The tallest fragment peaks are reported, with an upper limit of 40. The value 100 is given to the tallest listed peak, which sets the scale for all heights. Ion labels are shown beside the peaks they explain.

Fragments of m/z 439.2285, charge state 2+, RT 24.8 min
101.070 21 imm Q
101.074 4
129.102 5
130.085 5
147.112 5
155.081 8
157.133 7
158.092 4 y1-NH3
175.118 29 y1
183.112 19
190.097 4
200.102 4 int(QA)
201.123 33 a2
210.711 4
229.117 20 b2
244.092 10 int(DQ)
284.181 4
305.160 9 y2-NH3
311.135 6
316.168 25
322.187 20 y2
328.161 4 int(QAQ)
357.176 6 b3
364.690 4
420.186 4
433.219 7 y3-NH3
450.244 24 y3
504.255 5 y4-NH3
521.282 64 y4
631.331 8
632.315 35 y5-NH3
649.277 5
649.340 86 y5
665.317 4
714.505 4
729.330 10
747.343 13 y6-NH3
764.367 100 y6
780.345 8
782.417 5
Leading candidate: LDQAQFR, probability 99%
Modifications: none
Formula: C38H60N12O12
Precursor error: -3.3 ppm
Share of listed intensity explained: 77%
Protein match: ATP synthase subunit alpha (atpA, A5FL34)
Location: 409-415
Residues whose order the peaks leave open: none

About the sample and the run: Species: Flavobacterium johnsoniae UW101. The sample: strain: UW101; extract: SDS-PAGE gel bands, trypsin digest. Proteins were subjected to digestion with trypsin. Spectrometer: Orbitrap Fusion Lumos.